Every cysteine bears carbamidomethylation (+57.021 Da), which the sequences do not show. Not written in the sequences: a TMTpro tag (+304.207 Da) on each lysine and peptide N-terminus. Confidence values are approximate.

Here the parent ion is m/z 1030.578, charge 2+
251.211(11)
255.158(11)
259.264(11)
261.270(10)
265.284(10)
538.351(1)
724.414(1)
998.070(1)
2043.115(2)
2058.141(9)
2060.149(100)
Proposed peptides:
1. QISQAYEVLADSK - weak
Neutral mass: 2059.141 Da
Ion assignments:
538.35 → y2
724.41 → y4
2060.15 → prec

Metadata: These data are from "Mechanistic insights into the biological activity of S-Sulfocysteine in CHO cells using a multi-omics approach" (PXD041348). The sample material stems from Cricetulus griseus. Experimental condition: run type: fraction series; strain: CHO-K1 GS; material: cells; extract: tryptic peptides, high pH reversed-phase fraction; fraction: fraction 3. Digested with trypsin. Instrument for these spectra: timsTOF Pro.